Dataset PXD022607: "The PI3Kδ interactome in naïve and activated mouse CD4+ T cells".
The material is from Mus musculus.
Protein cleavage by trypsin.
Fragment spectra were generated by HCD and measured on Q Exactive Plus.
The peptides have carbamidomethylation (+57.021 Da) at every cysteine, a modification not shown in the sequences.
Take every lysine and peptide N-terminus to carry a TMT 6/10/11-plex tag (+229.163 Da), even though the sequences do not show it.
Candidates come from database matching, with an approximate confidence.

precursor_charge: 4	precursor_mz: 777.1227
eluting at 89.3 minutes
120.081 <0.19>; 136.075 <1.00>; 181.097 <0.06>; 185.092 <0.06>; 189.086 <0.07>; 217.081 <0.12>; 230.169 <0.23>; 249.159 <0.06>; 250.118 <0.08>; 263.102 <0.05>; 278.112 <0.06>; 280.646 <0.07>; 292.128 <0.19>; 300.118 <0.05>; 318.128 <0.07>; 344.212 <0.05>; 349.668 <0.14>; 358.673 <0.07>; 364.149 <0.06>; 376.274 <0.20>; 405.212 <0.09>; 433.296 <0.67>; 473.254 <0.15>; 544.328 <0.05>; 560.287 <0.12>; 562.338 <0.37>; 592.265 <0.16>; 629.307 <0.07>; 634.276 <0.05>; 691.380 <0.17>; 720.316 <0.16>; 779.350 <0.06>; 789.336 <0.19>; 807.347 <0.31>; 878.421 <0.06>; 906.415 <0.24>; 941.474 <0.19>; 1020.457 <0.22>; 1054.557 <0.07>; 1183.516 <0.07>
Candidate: NESCSVNYTTDFIYQLYSEEGK (confident)
Formula: C131[13C]8H207N29[15N]2O47S; Error: -2.4 ppm; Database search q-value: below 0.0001; From protein: ATP-dependent 6-phosphofructokinase, platelet type (Pfkp, Q9WUA3); Taxon: Mus musculus
Fragment ions: 376.274: y1 +K; 433.296: y2 +G; 562.338: y3 +E; 691.380: y4 +E; 941.474: y6 +YS; 1054.557: y7 +L; 344.212: b1 +N; 473.254: b2 +E; 560.287: b3 +S; 720.316: b4 +C; 807.347: b5 +S; 906.415: b6 +V; 1020.457: b7 +N; 1183.516: b8 +Y; 544.328: y3-H2O; 789.336: b5-H2O; 779.350: a5; 878.421: a6; 189.086: internal ES-CO; 217.081: internal ES; 250.118: internal NY-CO; 263.102: internal DF; 278.112: internal NY; 292.128: internal YQ; 300.118: internal TTD-H2O; 318.128: internal TTD; 364.149: internal TDF; 405.212: internal IYQ; 120.081: Imm-F; 136.075: Imm-Y; 230.169: tag ion